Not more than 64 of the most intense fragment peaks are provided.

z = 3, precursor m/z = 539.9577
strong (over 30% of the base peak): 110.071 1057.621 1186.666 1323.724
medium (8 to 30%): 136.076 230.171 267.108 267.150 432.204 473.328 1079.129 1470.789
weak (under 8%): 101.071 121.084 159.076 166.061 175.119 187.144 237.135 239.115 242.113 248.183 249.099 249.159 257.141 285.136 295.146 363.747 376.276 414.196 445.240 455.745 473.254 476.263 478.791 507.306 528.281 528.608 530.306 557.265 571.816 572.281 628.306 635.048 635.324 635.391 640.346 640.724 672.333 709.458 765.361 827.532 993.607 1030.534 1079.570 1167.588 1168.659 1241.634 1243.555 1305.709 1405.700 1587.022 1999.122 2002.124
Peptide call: FFHETETPRPK(tmt) (almost certain)
Modifications: a TMT 6/10/11-plex tag on K11; Chemical formula: C72[13C]4H113N18[15N]O20; Precursor mass error: -0.1 ppm; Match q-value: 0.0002; Taxon: Mus musculus; Observed mass: 1616.851 Da; Residues the ladder does not order: P8-R9
Ions assigned: {"y1": 376.276, "y2": 473.328, "y4++": 363.747, "y5": 827.532, "y6++": 478.791, "y7": 1057.621, "y8": 1186.666, "y9": 1323.724, "y10": 1470.789, "b2": 295.146, "b3": 432.204, "y4-NH3": 709.458, "y8-H2O": 1168.659, "y9-H2O": 1305.709, "b3-H2O": 414.196, "a2": 267.150, "HE-CO internal": 239.115, "HE-H2O internal": 249.099, "FH-CO internal": 257.141, "HE internal": 267.108, "FH internal": 285.136, "imm(H)": 110.071, "intact tag": 230.171}

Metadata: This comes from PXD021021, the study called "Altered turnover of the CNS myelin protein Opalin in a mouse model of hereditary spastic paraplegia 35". Source species: Mus musculus. Cleavage enzyme: trypsin. Instrument for these spectra: LTQ Orbitrap Velos. Fragments with a clear isotope pattern were recalculated as singly charged ions.